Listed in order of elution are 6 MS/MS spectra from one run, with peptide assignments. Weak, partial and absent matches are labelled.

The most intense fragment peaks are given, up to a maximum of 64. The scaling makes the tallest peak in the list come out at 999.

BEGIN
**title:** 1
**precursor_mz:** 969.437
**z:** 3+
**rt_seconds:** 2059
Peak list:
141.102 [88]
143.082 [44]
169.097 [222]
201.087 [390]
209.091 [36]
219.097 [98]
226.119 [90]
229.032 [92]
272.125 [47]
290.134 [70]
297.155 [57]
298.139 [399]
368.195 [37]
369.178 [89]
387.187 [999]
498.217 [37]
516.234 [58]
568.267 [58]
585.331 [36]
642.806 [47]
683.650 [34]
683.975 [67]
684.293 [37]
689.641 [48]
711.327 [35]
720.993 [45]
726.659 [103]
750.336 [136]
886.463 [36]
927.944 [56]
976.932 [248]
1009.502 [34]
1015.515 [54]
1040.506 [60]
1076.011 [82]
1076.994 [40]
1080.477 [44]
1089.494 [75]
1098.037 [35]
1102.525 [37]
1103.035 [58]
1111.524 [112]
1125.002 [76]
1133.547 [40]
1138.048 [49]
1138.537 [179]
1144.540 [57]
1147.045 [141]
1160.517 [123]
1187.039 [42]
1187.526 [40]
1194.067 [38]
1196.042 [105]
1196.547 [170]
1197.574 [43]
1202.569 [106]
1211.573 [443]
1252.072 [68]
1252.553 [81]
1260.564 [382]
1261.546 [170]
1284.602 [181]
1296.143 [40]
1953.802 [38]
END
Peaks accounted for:
219.10 → y_2 +EA
290.13 → y_3 +A
387.19 → y_4 +P
516.23 → y_5 +E
585.33 → b_6
886.46 → b_9 +ATE
1015.52 → b_10 +E
1144.54 → b_11 +E
976.93 → b_18^2
1089.49 → b_20^2 +PQ
1125.00 → b_21^2 +A
1160.52 → b_22^2 +A
1196.04 → b_23^2 +A
1260.56 → b_24^2 +E
201.09 → y_2-18
272.13 → y_3-18
369.18 → y_4-18
498.22 → y_5-18
711.33 → y_8-18
1076.99 → y_21-98^2
1284.60 → b_13-98
642.81 → b_13-98^2
927.94 → b_18-98^2
1040.51 → b_20-98^2
1080.48 → b_20-18^2
1076.01 → b_21-98^2
1111.52 → b_22-98^2
1147.05 → b_23-98^2
1187.04 → b_23-18^2
1187.53 → b_23-17^2
1211.57 → b_24-98^2
141.10 → int(PA-28)
143.08 → int(AA)
169.10 → int(PA)
226.12 → int(PQ)
297.16 → int(PQA)
298.14 → int(AEP)
368.20 → int(PQAA)
1196.55 → b_23^2 isotope
Rank 1: KKAEGAATEEEGT[+79.9663]PKESEPQAAAEPAEA
Confidence: 95%
Share of listed intensity explained: 76% | Bond coverage: 12 of 27 | From protein: Brain acid soluble protein 1 (BASP1, P80723) | Protein positions: 24-51

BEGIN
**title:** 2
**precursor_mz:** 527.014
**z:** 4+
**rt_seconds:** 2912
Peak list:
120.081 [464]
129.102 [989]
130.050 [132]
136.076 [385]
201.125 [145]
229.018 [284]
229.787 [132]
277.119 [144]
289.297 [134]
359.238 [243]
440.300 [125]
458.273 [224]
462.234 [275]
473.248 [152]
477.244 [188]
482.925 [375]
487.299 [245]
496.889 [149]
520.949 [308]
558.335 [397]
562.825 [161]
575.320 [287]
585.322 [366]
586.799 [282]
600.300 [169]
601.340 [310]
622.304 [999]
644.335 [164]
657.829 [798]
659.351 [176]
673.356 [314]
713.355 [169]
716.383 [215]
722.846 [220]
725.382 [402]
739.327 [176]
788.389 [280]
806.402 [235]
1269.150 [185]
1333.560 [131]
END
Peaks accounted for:
487.30 → y_4
558.34 → y_5 +A
673.36 → y_6 +D
788.39 → y_7 +N[+0.9840]
622.30 → y_11^2
657.83 → y_12^2 +A
462.23 → b_4
575.32 → b_5 +L
644.34 → b_6-18
201.13 → int(LS)
120.08 → F immonium
Rank 1: KFADLSEAANRNN[+0.9840]DALRQA
Confidence: 65%
Close rivals: KFADLSEAAN[+0.9840]RNNDALRQA (confidence 15%); KFADLSEAANRN[+0.9840]NDALRQA (confidence 15%)
The site of the modification is ambiguous.
From protein: Vimentin (VIM, P08670) | Protein positions: 294-312

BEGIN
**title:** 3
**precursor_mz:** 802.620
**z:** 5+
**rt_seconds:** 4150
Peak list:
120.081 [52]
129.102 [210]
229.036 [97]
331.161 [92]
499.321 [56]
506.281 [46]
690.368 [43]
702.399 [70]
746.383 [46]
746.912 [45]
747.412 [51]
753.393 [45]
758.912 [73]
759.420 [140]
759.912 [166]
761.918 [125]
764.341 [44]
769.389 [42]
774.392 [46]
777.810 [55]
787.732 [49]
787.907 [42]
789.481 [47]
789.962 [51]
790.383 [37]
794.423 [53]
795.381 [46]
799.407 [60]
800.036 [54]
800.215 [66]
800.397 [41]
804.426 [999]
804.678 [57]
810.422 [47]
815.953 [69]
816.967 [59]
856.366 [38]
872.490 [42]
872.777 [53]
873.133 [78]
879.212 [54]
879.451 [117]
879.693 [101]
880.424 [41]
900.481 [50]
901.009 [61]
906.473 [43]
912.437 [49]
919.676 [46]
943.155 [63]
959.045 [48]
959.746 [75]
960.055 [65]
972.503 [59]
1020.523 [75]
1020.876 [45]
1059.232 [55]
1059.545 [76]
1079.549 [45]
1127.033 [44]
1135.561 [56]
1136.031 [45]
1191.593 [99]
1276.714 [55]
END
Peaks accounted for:
759.42 → y_12^2
815.95 → y_13^2 +I
872.49 → y_14^2 +L
901.01 → y_15^2 +G
129.10 → b_2^2 +KK
499.32 → b_4 +IE
120.08 → F immonium
Rank 1: KKIEPELDGSAQVTSHDASTNGLIN[+0.9840]FIKQQREARVQ
Confidence: 20%
Close rivals: KKIEPELDGSAQVTSHDASTNGLINFIKQ[+0.9840]QREARVQ (confidence 20%); KKIEPELDGSAQVTSHDASTNGLINFIKQQ[+0.9840]REARVQ (confidence 15%); something unlisted (confidence 45%)
The site of the modification is ambiguous.

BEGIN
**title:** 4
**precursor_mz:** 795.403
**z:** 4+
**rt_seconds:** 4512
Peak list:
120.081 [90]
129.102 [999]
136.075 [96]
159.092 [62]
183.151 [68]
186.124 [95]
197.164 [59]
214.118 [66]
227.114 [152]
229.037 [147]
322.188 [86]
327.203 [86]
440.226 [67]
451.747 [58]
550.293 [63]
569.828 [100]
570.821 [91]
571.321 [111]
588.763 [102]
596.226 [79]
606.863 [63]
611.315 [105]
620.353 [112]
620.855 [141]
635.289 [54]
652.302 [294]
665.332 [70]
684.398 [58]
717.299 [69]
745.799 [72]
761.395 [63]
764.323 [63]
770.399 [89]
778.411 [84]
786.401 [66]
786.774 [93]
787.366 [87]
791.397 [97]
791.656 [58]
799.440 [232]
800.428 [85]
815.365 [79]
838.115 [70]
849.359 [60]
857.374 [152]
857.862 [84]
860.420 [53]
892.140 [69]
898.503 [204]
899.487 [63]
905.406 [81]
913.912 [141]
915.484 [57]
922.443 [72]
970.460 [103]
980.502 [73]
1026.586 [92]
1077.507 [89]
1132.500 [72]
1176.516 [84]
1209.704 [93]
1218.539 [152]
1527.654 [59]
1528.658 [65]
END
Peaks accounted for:
227.11 → y_2 +HA
440.23 → y_4 +VN
652.30 → y_6 +PD
815.37 → y_7 +Y
1218.54 → y_11
1527.65 → y_14 +GN[+0.9840]H
764.32 → y_14^2
857.37 → y_15^2 +W
913.91 → y_16^2 +I
970.46 → y_17^2 +I
684.40 → b_7
799.44 → b_8 +D
898.50 → b_9 +V
1026.59 → b_10 +K
570.82 → b_11^2 +N
620.35 → b_12^2 +V
635.29 → y_6-17
905.41 → y_16-17^2
327.20 → int(NVI)
136.08 → Y immonium
159.09 → W immonium
571.32 → b_11^2 isotope
620.86 → b_12^2 isotope
1528.66 → y_14 isotope
Rank 1: KLGVTANDVKNVIIWGN[+0.9840]HSSTQYPDVNHA
Confidence: 95%
Share of listed intensity explained: 40% | Bond coverage: 14 of 28 | From protein: Malate dehydrogenase, cytoplasmic (MDH1, P40925) | Protein positions: 170-198

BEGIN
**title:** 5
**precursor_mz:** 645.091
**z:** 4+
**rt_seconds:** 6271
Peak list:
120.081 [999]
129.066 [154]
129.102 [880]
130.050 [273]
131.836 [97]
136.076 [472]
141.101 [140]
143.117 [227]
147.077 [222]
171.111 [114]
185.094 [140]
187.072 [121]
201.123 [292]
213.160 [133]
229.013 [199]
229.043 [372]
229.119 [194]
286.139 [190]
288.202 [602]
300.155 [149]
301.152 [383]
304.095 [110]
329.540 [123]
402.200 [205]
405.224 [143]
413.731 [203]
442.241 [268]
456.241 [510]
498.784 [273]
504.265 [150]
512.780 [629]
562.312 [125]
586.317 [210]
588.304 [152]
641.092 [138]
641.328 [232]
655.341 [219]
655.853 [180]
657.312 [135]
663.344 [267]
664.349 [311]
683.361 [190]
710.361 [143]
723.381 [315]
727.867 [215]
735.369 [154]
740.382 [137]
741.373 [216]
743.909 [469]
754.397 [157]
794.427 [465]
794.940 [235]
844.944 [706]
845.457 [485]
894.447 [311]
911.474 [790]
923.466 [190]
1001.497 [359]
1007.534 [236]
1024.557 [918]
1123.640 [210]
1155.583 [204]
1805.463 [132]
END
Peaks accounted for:
147.08 → y_1 +Q
301.15 → y_3 +AT[-18.0106]
402.20 → y_4 +T
586.32 → y_6 +AI
723.38 → y_7 +H
1155.58 → y_11
663.34 → y_13^2 +GL
727.87 → y_14^2 +E
588.30 → y_22^4
911.47 → b_8
456.24 → b_8^2
1024.56 → b_9 +I
512.78 → b_9^2
1123.64 → b_10 +V
562.31 → b_10^2
655.34 → b_12^2 +EG
129.07 → y_1-18
130.05 → y_1-17
894.45 → b_8-17
1007.53 → b_9-17
504.27 → b_9-17^2
143.12 → int(GI-28)
171.11 → int(GI)
187.07 → int(EG)
201.12 → int(TV)
213.16 → int(VI)
229.12 → int(VE)
286.14 → int(VEG)
300.16 → int(EGL)
120.08 → F immonium
Rank 1: KVIHDNFGIVEGLMTTVHAITAT[-18.0106]Q
Confidence: 30%
Close rivals: KVIHDNFGIVEGLMTTVHAIT[-18.0106]ATQ (confidence 10%); something unlisted (confidence 60%)
The site of the modification is ambiguous.

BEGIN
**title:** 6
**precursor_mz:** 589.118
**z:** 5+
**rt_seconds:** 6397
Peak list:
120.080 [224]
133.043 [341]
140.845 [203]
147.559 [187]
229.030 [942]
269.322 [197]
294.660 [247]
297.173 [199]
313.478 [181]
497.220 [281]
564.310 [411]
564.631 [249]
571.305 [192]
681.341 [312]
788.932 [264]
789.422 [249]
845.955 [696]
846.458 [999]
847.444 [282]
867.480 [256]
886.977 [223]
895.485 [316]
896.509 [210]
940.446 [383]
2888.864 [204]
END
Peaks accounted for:
497.22 → y_4
681.34 → y_6 +LA
940.45 → y_8 +C[+57.0215]V
297.17 → b_5^2
788.93 → b_13^2
845.96 → b_14^2 +N
564.31 → b_14^3
895.49 → b_15^2 +V
886.98 → b_15-17^2
120.08 → F immonium
133.04 → C(cam) immonium
846.46 → b_14^2 isotope
Rank 1: KLHVDPE[+57.0215]NFRLLGNVLVC[+57.0215]VLAHHFG
Confidence: 10%
Close rivals: KLH[+57.0215]VDPENFRLLGNVLVC[+57.0215]VLAHHFG (confidence 10%); K[+57.0215]LHVDPENFRLLGNVLVC[+57.0215]VLAHHFG (confidence 5%); KLHVD[+57.0215]PENFRLLGNVLVC[+57.0215]VLAHHFG (confidence 5%); something unlisted (confidence 70%)
The site of the modification is ambiguous.

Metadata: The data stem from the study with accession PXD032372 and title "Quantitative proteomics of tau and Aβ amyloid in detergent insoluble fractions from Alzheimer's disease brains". Source organism: Homo sapiens. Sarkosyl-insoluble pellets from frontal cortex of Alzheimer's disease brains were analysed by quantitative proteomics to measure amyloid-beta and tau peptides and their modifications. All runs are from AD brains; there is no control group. Digestion protease: Lys-N. Measured on Orbitrap Eclipse (HCD).